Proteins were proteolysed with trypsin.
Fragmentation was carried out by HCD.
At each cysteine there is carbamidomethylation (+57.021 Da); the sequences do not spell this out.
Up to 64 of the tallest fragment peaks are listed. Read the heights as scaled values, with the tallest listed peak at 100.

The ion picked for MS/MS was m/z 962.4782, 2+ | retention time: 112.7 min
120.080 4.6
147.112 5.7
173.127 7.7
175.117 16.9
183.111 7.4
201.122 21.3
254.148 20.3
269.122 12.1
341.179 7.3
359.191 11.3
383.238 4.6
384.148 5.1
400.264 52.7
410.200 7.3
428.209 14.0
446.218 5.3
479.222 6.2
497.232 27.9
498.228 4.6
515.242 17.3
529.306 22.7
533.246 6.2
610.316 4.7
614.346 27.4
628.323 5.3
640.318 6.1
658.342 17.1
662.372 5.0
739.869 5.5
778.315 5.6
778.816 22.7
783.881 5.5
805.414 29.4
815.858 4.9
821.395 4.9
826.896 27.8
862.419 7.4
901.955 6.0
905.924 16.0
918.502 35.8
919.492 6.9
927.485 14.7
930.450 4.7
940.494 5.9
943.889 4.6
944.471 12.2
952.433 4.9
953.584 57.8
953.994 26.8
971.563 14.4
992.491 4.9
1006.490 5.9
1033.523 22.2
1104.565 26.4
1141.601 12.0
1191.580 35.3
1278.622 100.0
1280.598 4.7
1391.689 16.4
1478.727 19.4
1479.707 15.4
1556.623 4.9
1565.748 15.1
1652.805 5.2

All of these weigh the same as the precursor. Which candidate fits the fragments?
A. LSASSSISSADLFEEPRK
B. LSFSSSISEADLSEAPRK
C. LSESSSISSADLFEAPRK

A, namely LSASSSISSADLFEEPRK. For the b and y ions, the match counts are 20 for A, 5 for B and 4 for C.

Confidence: confident
Ions assigned:
- imm F, 120.080
- y1, 147.112
- a2, 173.127
- b2-H2O, 183.111
- b2, 201.122
- b3-H2O, 254.148
- b4-H2O, 341.179
- b4, 359.191
- y3-NH3, 383.238
- y3, 400.264
- b5-H2O, 428.209
- b5, 446.218
- b6-H2O, 515.242
- y4, 529.306
- b6, 533.246
- b7-H2O, 628.323
- y5, 658.342
- y13^2+, 739.869
- y6, 805.414
- y15^2+, 826.896
- y16^2+, 862.419
- y17^2+, 905.924
- y7, 918.502
- y8, 1033.523
- y9, 1104.565
- y10, 1191.580
- y11, 1278.622
- y12, 1391.689
- y13, 1478.727
- y14, 1565.748
- y15, 1652.805